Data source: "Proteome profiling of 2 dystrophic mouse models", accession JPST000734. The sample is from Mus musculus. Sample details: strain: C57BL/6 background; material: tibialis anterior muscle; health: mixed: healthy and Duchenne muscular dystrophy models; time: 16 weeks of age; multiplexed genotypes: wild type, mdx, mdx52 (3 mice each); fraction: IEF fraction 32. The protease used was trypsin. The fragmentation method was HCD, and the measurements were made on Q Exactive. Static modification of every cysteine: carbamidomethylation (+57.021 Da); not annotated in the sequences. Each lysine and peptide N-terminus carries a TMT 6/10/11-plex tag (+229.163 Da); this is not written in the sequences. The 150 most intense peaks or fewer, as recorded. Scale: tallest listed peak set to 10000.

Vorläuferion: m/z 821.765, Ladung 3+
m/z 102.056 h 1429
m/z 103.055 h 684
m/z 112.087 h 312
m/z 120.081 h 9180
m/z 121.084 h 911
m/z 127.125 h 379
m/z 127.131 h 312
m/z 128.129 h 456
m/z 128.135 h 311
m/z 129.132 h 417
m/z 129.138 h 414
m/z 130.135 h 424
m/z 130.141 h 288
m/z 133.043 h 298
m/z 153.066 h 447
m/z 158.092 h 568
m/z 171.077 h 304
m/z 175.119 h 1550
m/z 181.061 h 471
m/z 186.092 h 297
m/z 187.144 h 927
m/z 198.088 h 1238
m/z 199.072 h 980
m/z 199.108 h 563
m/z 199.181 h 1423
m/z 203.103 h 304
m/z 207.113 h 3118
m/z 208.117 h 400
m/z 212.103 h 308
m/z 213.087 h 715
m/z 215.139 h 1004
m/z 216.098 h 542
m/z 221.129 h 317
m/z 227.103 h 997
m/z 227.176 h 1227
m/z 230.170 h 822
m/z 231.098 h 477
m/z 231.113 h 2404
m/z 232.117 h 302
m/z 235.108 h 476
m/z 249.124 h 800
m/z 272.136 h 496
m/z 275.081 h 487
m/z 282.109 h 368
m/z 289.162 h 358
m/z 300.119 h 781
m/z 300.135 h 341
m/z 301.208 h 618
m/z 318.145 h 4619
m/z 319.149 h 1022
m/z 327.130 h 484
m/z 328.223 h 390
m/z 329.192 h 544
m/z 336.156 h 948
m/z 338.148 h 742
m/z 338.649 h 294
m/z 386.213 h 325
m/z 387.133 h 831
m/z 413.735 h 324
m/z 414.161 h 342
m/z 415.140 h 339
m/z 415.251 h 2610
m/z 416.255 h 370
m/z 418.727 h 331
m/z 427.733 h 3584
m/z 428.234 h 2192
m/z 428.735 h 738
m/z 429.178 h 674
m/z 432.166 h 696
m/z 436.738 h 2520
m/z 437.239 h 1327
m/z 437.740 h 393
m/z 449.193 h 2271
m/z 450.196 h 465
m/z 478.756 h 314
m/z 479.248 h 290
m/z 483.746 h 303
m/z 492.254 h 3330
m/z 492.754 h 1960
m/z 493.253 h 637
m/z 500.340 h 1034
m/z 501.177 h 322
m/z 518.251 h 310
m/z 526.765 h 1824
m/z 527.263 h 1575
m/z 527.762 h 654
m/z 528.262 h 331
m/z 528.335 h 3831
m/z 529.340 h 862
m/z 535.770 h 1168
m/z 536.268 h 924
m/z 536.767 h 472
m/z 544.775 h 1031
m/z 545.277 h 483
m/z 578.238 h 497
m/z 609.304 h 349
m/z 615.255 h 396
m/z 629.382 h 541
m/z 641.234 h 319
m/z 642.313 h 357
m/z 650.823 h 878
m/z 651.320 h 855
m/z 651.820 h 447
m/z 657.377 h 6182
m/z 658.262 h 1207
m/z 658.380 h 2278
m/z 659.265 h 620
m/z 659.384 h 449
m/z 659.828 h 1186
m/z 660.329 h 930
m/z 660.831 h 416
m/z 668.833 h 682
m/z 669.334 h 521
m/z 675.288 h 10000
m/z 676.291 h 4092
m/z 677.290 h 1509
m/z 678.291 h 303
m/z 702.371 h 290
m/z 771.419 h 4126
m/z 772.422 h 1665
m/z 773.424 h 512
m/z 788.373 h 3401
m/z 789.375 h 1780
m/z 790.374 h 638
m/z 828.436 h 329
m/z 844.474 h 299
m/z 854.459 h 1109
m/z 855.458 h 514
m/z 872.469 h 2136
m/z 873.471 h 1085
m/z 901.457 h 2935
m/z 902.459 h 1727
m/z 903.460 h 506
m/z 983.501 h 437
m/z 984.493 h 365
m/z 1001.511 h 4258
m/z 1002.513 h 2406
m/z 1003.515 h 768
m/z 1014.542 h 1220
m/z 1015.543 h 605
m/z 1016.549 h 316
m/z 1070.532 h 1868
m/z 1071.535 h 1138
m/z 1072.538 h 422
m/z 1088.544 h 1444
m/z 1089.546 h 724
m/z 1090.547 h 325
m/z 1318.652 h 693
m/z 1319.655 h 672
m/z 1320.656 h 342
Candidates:
1) ANIENTESFTLLIIPECNR (prob. 0.99)
Share of listed intensity explained: 75%; Protein: Titin (Ttn, A2ASS6); Taxon: Mus musculus; Observed mass: 2462.273 Da
Peak annotations: Imm-E 102.056; Imm-R-NH3 112.087; Imm-F 120.081; Imm-F 13C 121.084; reporter ion 127.125; reporter ion 127.131; reporter ion 128.129; reporter ion 128.135; reporter ion 129.132; reporter ion 129.138; reporter ion 130.135; reporter ion 130.141; Imm-C(cam) 133.043; y1-NH3 158.092; y1 175.119; int(TL-CO) 187.144; int(NT-H2O) 198.088; int(PE-CO) 199.108; int(LL-CO) 199.181; int(TE-CO) 203.103; int(SF-CO) 207.113; int(SF-CO) 13C 208.117; int(TE-H2O) 213.087; int(TL) 215.139; int(NT) 216.098; int(FT-CO) 221.129; int(PE) 227.103; int(LL) 227.176; tag ion 230.170; int(TE) 231.098; int(FT-H2O) 231.113; int(FT-H2O) 13C 232.117; int(SF) 235.108; int(FT) 249.124; y2-NH3 272.136; int(CN) 275.081; y2 289.162; b1 301.208; int(SFT-H2O) 318.145; int(SFT-H2O) 13C 319.149; int(TLL) 328.223; int(SFT) 336.156; y5 2+ 338.148; y5 2+ 13C 338.649; int(PEC) 387.133; b2 415.251; b2 13C 416.255; y3-NH3 432.166; y3 449.193; y3 13C 450.196; a3 500.340; int(PECN) 501.177; b3 528.335; b3 13C 529.340; y4 578.238; a4 629.382; b4 657.377; y5-NH3 658.262; b4 13C 658.380; y5-NH3 13C 659.265; b4 13C2 659.384; y5 675.288; y5 13C 676.291; y5 13C2 677.290; y5 13C3 678.291; b5 771.419; b5 13C 772.422; b5 13C2 773.424; y6 788.373; y6 13C 789.375; y6 13C2 790.374; a6 844.474; b6-H2O 854.459; b6-H2O 13C 855.458; b6 872.469; b6 13C 873.471; y7 901.457; y7 13C 902.459; y7 13C2 903.460; b7-H2O 983.501; b7 1001.511; b7 13C 1002.513; b7 13C2 1003.515; y8 1014.542; y8 13C 1015.543; y8 13C2 1016.549; b8-H2O 1070.532; b8-H2O 13C 1071.535; b8-H2O 13C2 1072.538; b8 1088.544; b8 13C 1089.546; b8 13C2 1090.547; b10-H2O 1318.652; b10-H2O 13C 1319.655; b10-H2O 13C2 1320.656